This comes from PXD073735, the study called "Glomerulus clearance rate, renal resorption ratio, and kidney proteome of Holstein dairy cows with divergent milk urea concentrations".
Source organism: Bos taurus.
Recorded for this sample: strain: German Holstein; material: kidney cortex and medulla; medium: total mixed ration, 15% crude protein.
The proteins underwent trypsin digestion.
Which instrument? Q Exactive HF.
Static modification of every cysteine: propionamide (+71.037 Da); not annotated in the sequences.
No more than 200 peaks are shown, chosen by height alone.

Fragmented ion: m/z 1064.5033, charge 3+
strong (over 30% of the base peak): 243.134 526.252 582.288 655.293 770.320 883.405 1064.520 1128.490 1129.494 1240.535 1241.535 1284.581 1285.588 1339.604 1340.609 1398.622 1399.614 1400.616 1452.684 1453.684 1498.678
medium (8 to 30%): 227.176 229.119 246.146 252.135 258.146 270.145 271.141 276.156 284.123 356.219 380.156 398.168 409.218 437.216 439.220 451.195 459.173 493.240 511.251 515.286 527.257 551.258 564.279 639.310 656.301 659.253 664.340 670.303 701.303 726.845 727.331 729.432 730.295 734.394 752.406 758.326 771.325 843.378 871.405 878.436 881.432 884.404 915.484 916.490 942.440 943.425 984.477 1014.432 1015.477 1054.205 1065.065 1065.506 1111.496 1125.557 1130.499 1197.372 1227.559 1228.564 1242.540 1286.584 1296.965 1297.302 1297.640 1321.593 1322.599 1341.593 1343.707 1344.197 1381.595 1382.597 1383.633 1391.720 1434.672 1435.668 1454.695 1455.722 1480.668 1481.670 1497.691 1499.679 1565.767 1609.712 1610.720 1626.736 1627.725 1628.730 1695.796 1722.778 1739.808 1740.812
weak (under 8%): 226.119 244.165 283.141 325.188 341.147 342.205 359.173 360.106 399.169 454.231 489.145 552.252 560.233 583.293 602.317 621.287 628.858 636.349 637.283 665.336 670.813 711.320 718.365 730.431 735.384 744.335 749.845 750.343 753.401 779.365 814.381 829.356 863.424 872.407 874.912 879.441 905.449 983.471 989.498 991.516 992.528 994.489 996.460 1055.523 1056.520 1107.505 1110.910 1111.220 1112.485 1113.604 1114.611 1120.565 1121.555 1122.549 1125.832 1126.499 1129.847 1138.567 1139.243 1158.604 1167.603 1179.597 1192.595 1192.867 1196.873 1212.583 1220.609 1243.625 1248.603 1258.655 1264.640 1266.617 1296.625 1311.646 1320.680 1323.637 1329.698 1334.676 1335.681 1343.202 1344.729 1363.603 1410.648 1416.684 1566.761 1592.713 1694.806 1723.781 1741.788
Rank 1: GGPADLAGLEDEDVIIEVNGVNMLDESYEK - confident, 99%
Molecular formula: C136H215N33O53S; Theoretical neutral mass: 3190.4864 Da; Share of listed intensity explained: 60%; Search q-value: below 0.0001; Protein match: Na(+)/H(+) exchange regulatory cofactor NHE-RF3 (PDZK1, Q3T0X8); Position in protein: 408-437
Assignments: 226.12 [internal-GPA], 227.18 [internal-II], 229.12 [internal-DL], 243.13 [internal-LE], 258.15 [y2-H2O], 271.14 [internal-VNG], 276.16 [y2], 283.14 [b4], 284.12 [internal-PAD], 341.15 [internal-GPAD], 342.21 [internal-IEV], 356.22 [internal-IIE], 359.17 [internal-NML], 360.11 [internal-DED], 380.16 [b5-H2O], 398.17 [b5], 399.17 [b5 13C], 439.22 [y3], 459.17 [internal-DEDV], 489.15 [internal-EDED], 493.24 [b6-H2O], 511.25 [b6], 526.25 [y4], 527.26 [y4 13C], 564.28 [b7-H2O], 582.29 [b7], 583.29 [b7 13C], 637.28 [y5-H2O], 639.31 [b8], 655.29 [y5], 656.30 [y5 13C], 770.32 [y6], 771.33 [y6 13C], 863.42 [b10-H2O], 881.43 [b10], 883.41 [y7], 884.40 [y7 13C], 996.46 [b11], 1107.51 [b12-H2O], 1128.49 [y9], 1129.49 [y9 13C], 1130.50 [y9 13C2], 1227.56 [y10], 1228.56 [y10 13C], 1240.54 [b13], 1241.54 [b13 13C], 1242.54 [b13 13C2], 1284.58 [y11], 1285.59 [y11 13C], 1286.58 [y11 13C2], 1321.59 [b14-H2O], 1322.60 [b14-H2O 13C], 1339.60 [b14], 1340.61 [b14 13C], 1381.60 [y12-NH3], 1382.60 [y12-NH3 13C], 1398.62 [y12], 1399.61 [y12 13C], 1400.62 [y12 13C2], 1434.67 [b15-H2O], 1435.67 [b15-H2O 13C], 1452.68 [b15], 1453.68 [b15 13C], 1454.70 [b15 13C2], 1480.67 [y13-NH3], 1481.67 [y13-NH3 13C], 1497.69 [y13], 1565.77 [b16], 1566.76 [b16 13C], 1609.71 [y14-NH3], 1610.72 [y14-NH3 13C], 1626.74 [y14], 1694.81 [b17], 1695.80 [b17 13C], 1722.78 [y15-NH3], 1723.78 [y15-NH3 13C], 1739.81 [y15], 1740.81 [y15 13C]